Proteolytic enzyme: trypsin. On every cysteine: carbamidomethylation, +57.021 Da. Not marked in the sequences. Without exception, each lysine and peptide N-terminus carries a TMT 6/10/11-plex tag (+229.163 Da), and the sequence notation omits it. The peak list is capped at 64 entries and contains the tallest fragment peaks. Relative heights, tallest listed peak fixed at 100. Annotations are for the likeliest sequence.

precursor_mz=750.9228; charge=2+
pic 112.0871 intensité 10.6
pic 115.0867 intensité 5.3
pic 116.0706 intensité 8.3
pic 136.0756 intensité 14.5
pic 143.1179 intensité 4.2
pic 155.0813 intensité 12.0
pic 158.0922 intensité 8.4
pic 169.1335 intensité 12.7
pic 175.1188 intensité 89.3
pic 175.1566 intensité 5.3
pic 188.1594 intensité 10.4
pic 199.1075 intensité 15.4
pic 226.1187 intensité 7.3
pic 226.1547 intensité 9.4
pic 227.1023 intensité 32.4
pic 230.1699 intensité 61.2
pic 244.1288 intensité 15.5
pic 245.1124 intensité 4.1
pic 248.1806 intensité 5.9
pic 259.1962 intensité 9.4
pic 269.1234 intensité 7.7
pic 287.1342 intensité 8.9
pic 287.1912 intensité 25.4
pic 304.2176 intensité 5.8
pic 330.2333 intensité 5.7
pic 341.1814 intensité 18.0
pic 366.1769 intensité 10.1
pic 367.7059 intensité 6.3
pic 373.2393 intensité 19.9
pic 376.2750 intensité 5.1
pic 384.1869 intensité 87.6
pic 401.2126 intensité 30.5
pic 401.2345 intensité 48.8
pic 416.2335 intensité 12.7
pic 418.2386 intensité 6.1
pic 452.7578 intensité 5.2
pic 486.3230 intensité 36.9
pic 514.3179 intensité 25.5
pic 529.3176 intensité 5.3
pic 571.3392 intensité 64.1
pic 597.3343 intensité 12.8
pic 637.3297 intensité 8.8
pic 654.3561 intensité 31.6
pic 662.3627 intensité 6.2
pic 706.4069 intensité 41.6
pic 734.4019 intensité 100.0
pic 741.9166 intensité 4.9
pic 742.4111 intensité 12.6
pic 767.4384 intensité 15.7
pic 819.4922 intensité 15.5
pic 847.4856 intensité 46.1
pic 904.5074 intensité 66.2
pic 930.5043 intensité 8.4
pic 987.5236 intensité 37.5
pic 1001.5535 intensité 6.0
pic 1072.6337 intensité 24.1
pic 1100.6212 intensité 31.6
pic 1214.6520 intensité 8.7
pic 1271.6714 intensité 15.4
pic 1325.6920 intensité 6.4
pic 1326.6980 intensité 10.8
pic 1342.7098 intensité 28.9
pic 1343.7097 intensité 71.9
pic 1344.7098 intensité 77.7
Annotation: 734.4019 is b5, 175.1188 is y1, 384.1869 is y3-NH3, 904.5074 is b7, 571.3392 is b4, 230.1699 is tag ion, 401.2345 is b2, 847.4856 is b6, 706.4069 is a5, 987.5236 is y9, 486.3230 is a3, 227.1023 is PE internal, 654.3561 is y6, 1100.6212 is b9, 401.2126 is y3, 514.3179 is b3, 287.1912 is b1, 1072.6337 is a9, 373.2393 is a2, 767.4384 is y7, 819.4922 is a6, 199.1075 is PE-CO internal, 136.0756 is imm. Y, 597.3343 is y5, 742.4111 is prec-NH3++, 155.0813 is GP internal, 112.0871 is imm. R-NH3, 259.1962 is a1, 287.1342 is y2-NH3, 637.3297 is y6-NH3, 1214.6520 is y11, 930.5043 is y8, 158.0922 is y1-NH3, 1001.5535 is b8, 741.9166 is prec-H2O++
Peptide call: GNIGYIGPVPER, 99%
PTMs: only the fixed ones | Chemical formula: C65[13C]4H110N17[15N]O19 | Error: +0.8 ppm | Matched intensity: 73% | Backbone bonds with an ion: 10 of 11 | Neutral mass: 1499.831 Da